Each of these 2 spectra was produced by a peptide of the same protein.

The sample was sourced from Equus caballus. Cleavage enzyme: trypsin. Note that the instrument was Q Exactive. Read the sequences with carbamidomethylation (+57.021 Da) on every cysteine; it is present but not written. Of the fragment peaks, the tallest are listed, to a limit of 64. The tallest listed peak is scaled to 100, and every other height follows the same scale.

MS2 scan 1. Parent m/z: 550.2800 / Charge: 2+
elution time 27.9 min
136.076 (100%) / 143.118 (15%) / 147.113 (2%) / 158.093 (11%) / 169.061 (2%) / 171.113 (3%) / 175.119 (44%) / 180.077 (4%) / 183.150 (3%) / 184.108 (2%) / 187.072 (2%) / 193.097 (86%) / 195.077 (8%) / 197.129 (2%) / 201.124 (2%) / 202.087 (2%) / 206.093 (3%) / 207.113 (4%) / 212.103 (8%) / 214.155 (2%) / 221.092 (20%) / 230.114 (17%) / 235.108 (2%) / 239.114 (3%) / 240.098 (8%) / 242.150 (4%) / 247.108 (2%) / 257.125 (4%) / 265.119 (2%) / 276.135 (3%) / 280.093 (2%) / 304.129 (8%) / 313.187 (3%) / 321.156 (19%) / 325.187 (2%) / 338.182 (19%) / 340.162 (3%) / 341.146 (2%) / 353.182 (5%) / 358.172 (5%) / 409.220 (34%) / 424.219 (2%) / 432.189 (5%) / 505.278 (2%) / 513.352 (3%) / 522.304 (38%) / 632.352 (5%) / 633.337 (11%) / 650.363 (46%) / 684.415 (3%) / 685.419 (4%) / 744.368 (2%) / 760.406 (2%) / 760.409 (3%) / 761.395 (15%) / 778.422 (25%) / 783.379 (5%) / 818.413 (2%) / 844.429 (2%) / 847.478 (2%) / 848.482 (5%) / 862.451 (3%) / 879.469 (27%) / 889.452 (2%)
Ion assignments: 136.076 (imm(Y)), 158.093 (y1-NH3), 175.119 (y1), 193.097 (a2), 207.113 (internal-AY-CO), 212.103 (internal-TQ-H2O), 214.155 (internal-QL-CO), 221.092 (b2), 230.114 (internal-TQ), 235.108 (internal-AY), 242.150 (internal-QL), 247.108 (internal-YT-H2O), 257.125 (internal-QQ), 265.119 (internal-YT), 304.129 (b3-H2O), 313.187 (internal-QLA), 321.156 (y2-NH3), 338.182 (y2), 340.162 (internal-TQQ-H2O), 358.172 (internal-TQQ), 409.220 (y3), 432.189 (b4-H2O), 505.278 (y4-NH3), 522.304 (y4), 633.337 (y5-NH3), 650.363 (y5), 744.368 (b7-H2O), 761.395 (y6-NH3), 778.422 (y6), 862.451 (y7-NH3), 879.469 (y7)
Likeliest peptide: GYTQQLAYR (almost certain)

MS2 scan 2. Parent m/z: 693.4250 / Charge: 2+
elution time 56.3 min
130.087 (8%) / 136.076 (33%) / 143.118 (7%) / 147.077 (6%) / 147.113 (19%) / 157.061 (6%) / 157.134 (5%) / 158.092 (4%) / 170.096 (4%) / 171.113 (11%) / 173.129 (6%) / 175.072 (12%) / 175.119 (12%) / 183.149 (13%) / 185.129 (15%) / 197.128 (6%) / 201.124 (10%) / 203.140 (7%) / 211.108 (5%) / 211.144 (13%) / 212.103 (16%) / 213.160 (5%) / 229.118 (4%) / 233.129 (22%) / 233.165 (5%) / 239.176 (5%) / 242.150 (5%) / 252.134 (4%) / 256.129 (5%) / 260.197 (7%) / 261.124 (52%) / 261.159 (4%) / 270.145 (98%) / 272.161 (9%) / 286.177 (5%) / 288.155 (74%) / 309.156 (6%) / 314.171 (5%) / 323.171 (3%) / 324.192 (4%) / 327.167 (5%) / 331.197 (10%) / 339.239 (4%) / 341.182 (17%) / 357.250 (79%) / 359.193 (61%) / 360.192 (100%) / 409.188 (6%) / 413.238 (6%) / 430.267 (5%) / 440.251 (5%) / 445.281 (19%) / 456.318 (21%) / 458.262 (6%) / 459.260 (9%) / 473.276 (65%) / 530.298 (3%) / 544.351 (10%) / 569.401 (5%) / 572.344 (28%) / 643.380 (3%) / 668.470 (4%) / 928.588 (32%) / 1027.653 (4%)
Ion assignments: 130.087 (y1-NH3), 136.076 (imm(Y)), 143.118 (internal-AV-CO), 147.077 (a2), 147.113 (y1), 157.061 (b2-H2O), 157.134 (internal-LA-CO), 171.113 (internal-AV), 173.129 (internal-SL-CO), 175.072 (b2), 183.149 (internal-PL-CO), 185.129 (internal-LA), 197.128 (internal-VP), 201.124 (internal-SL), 211.144 (internal-PL), 213.160 (internal-VI), 233.129 (internal-PY-CO), 260.197 (y2), 261.124 (internal-PY), 270.145 (b3-H2O), 272.161 (internal-SLA), 288.155 (b3), 331.197 (a4), 339.239 (y3-H2O), 341.182 (b4-H2O), 357.250 (y3), 359.193 (b4), 360.192 (internal-VPY), 430.267 (a5), 440.251 (b5-H2O), 456.318 (y4), 458.262 (b5), 459.260 (internal-VPYV), 473.276 (internal-PYVI), 569.401 (y5), 572.344 (internal-PYVIV), 668.470 (y6), 928.588 (y8), 1027.653 (y9)
Likeliest peptide: SSLAVPYVIVPLK (almost certain)

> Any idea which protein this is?
Complement C3 (C3, A0A9L0RG95).